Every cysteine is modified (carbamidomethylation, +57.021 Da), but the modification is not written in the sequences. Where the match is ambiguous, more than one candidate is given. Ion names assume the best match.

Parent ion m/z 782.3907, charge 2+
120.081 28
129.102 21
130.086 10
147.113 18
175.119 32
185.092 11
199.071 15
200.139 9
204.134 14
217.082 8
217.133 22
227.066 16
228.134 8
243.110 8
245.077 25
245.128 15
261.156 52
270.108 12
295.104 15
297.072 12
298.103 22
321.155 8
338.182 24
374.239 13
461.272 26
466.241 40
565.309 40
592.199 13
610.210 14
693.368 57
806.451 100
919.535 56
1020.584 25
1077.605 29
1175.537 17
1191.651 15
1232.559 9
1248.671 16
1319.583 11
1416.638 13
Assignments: 175.119 (y1 +R), 338.182 (y2 +Y), 466.241 (y3 +Q), 565.309 (y4 +V), 693.368 (y5 +Q), 806.451 (y6 +L), 919.535 (y7 +I), 1020.584 (y8 +T), 1077.605 (y9 +G), 1191.651 (y10 +N), 1248.671 (y11 +G), 245.077 (b2 +ED), 321.155 (y2-NH3), 227.066 (b2-H2O), 298.103 (b3-H2O), 217.082 (a2), 200.139 (int. QV-CO), 228.134 (int. QV), 243.110 (int. AGN)
ID: EDAGNGTILQVQYR
Confidence in the match: near certain, 99%
Mods: none | Precursor mass error: -1.3 ppm | Share of listed intensity explained: 60% | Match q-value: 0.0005 | Precursor neutral mass: 1562.767 Da

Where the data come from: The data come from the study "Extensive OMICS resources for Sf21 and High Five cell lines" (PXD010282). The study's record names Spodoptera frugiperda and Trichoplusia ni. The sample: strain: Sf21; material: cells; extract: tryptic peptides, high pH reversed-phase prefractionated; method: MaxQuant Andromeda peak list, HCD FTMS. Proteins were proteolysed with trypsin. Processing: isotope clusters collapsed and converted to charge 1; other peaks left as measured.